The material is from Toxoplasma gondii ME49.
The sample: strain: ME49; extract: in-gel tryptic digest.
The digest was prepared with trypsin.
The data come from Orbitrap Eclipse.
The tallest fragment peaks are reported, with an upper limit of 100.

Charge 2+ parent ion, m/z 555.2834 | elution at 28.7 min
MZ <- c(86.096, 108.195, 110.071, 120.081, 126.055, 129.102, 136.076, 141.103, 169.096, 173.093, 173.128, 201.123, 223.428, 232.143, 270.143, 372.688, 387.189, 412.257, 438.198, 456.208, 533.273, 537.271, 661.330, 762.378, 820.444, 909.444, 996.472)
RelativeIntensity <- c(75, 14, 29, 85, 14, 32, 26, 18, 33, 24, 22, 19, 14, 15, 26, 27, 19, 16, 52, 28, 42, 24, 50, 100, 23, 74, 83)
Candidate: LSFTQTEQR
Confidence: 0.99
Mods: none; Chemical formula: C47H76N14O17; Calculated mass: 1108.5513 Da; Mass error: +0.9 ppm; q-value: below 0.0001; Protein: DNA helicase (TGME49_243920, A0A125YSK8); Residues: 377-385; Order taken from the database: T6-R9
Ions assigned:
86.096,L/I immonium
120.081,F immonium
173.128,a2
201.123,b2
372.688,y6-H2O 2+
533.273,y4
661.330,y5
762.378,y6
909.444,y7
996.472,y8